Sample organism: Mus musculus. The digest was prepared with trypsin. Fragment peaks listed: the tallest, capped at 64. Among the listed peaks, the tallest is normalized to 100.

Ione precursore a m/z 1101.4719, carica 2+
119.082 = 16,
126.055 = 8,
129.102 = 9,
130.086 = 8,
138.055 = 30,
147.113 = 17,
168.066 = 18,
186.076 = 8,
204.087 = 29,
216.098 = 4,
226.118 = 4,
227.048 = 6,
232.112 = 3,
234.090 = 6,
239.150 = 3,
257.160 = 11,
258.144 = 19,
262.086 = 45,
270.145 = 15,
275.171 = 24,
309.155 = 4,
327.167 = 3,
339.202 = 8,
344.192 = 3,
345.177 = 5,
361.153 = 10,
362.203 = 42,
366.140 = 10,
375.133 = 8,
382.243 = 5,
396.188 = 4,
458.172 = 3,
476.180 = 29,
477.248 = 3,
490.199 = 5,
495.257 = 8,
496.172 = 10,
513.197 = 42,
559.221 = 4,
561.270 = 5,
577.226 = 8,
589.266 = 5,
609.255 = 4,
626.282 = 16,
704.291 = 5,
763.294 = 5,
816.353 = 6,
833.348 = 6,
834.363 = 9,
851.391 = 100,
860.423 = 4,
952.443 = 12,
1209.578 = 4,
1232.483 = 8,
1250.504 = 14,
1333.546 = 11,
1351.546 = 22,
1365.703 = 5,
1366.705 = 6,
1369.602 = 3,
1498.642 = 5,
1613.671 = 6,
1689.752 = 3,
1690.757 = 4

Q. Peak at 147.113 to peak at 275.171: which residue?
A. The spacing of 128.058 matches glutamine (Q), whose residue mass is 128.059.

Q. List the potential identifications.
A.
- TC[Carbamidomethyl]VDIDEC[Carbamidomethyl]KETPQLC[Trioxidation]SQK | 0.90

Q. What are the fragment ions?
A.
  851.391 y7
  262.086 b2
  513.197 y4
  362.203 y3
  476.180 b4
  275.171 y2
  1351.546 b11
  258.144 y2-17
  147.113 y1
  626.282 y5
  1250.504 b10
  952.443 y8
  257.160 y2-18
  1333.546 b11-18
  496.172 y4-17
  361.153 b3
  129.102 y1-18
  834.363 y7-17
  577.226 PQLC[Trioxidation]S internal
  1232.483 b10-18
  339.202 PQL internal
  130.086 y1-17
  375.133 C[Carbamidomethyl]VD internal
  1613.671 y13
  234.090 a2
  589.266 b5
  345.177 y3-17
  1498.642 y12
  490.199 PQLC[Trioxidation] internal
  561.270 a5
  704.291 b6
  1209.578 y10
  226.118 PQ internal
  309.155 TPQ-18 internal
  609.255 y5-17
  216.098 SQ internal
  1690.757 b14 isotope
  344.192 y3-18
  458.172 b4-18
  1369.602 y11
  327.167 TPQ internal
  1689.752 b14

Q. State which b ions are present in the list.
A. b2, b3, b4, b5, b6, b10, b11 and b14.